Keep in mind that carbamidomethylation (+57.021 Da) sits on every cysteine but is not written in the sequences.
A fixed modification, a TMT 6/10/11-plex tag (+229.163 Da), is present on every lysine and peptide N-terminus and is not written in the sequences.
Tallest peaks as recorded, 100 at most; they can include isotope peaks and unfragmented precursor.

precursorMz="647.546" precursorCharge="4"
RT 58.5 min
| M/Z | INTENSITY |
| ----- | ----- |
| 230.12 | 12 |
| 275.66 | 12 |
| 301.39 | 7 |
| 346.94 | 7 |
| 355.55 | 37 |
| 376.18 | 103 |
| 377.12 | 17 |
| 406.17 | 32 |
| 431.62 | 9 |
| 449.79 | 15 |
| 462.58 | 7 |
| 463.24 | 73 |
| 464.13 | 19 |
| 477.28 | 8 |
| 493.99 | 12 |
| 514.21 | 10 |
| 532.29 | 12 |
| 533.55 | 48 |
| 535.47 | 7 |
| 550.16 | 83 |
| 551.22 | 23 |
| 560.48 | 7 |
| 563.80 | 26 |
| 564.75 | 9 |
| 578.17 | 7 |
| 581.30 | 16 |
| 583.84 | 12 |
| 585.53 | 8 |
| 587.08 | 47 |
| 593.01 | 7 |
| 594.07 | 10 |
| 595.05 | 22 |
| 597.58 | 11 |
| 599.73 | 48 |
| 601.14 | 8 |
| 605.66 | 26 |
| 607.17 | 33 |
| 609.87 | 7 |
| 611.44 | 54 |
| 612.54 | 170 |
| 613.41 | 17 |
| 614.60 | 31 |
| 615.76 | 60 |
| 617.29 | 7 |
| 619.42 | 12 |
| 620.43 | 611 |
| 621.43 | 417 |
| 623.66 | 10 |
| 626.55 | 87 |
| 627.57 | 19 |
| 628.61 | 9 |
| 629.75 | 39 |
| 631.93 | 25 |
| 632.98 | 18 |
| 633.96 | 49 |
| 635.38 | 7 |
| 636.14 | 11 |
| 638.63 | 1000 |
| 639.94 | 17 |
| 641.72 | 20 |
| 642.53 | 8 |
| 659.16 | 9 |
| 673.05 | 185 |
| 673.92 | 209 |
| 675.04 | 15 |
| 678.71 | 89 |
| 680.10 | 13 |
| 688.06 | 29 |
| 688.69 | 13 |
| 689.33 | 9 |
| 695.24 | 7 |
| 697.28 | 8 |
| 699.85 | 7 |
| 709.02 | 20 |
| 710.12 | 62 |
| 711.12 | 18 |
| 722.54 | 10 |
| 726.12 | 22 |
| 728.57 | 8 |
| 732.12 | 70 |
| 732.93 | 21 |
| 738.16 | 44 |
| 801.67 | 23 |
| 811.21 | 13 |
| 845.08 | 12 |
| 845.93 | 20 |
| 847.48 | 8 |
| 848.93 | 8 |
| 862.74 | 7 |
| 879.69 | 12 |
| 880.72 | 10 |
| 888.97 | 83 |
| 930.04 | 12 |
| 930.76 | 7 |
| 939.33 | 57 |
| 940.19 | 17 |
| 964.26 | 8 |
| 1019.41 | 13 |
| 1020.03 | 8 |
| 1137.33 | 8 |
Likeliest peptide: LHGEGCEDAFPCSSTCSSK - 0.99
Molecular formula: C100[13C]8H169N27[15N]2O38S3
Intensity explained: 22%
Measured neutral mass: 2586.155 Da
Stretches of unproven order: L1-A9, P11-C12
Peak labels:
| m/z | ion |
|---|---|
| 355.55 | y4^2+ |
| 376.18 | y1 |
| 377.12 | y1 M+1 |
| 406.17 | y5^2+ |
| 463.24 | y2 |
| 464.13 | y2 M+1 |
| 550.16 | y3 |
| 551.22 | y3 M+1 |
| 599.73 | b9^2+ |
| 612.54 | y9-18^2+ |
| 673.05 | b10^2+ |
| 710.12 | y4 |
| 711.12 | y4 M+1 |
| 801.67 | b12^2+ |
| 888.97 | b14^2+ |
| 939.33 | b15^2+ |

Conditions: Sample: Mus musculus. The sample was digested using trypsin. Precursor fragmentation: CID. The fragment scans are low resolution (about ±0.5 m/z).